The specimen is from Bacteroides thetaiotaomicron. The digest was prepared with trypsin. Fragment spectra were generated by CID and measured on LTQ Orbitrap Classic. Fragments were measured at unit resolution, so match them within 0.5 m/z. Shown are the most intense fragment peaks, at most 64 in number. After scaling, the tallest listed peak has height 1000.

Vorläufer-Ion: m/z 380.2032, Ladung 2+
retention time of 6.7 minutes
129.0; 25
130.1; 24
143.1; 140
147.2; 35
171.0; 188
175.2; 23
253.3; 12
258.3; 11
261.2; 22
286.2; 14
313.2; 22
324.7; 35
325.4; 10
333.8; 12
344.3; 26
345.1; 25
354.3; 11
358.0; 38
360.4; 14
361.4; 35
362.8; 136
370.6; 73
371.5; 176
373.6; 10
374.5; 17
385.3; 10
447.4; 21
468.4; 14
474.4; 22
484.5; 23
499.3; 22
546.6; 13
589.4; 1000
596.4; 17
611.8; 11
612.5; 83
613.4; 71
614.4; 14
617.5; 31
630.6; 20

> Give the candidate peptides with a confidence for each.
AVDNVNK (99%)

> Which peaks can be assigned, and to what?
a2 (143.1) | y1 (147.2) | b2 (171.0) | y2 (261.2) | p-H2O^2+ (371.5) | y4 (474.4) | b5 (499.3) | y5 (589.4) | b6 (613.4) | b6 13C (614.4)

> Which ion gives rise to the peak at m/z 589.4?
m/z 589.4 is labelled y5, which refers to the last 5 residues (DNVNK), charge 1+.

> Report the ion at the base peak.
The annotation at m/z 589.4 is y5, which stands for the last 5 residues (DNVNK), charge 1+.

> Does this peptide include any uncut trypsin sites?
Missed sites: 0.

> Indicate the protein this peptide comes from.
Enolase (eno, Q89Z05), residues 66 to 72.